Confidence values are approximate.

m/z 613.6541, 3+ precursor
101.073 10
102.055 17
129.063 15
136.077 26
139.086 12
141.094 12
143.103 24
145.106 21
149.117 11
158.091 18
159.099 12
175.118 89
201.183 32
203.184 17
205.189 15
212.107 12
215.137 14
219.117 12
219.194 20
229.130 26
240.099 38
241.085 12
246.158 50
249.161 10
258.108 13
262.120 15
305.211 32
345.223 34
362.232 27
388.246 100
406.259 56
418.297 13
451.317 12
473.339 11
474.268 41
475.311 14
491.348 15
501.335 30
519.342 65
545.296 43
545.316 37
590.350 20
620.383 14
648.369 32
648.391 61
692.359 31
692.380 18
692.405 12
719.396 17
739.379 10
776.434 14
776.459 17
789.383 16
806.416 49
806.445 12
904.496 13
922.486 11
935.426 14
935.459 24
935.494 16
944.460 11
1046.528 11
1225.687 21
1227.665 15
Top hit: (itraq8)-TLEQQENFAEVAR - 99%
Mods: an iTRAQ 8-plex tag on the N-terminus | Share of listed intensity explained: 50% | Backbone bonds with an ion: 12 of 12 | Source protein: Ankyrin 2 (ANK2, A0ABI7Y0V4) | Residues: 1383-1395 | Species: Felis catus | Order taken from the database: none
Explained peaks:
175.118  y(1)
519.342  b(2)
648.391  b(3)
406.259  b(1)
246.158  y(2)
806.416  y(7)
545.296  y(5)
474.268  y(4)
240.099  EQ-H2O internal
345.223  y(3)
305.211  cleaved tag
501.335  b(2)-H2O
229.130  y(2)-NH3
935.459  y(8)
158.091  y(1)-NH3
692.380  y(6)
102.055  immonium E
789.383  y(7)-NH3
491.348  a(2)
776.434  b(4)
620.383  a(3)
904.496  b(5)
258.108  EQ internal

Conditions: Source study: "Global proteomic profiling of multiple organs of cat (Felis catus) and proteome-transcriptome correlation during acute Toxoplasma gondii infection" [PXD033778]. The sample was prepared from Felis catus. Recorded for this sample: time: 7 days post-infection. Peptides were produced with trypsin as the protease. Which instrument? TripleTOF 5600.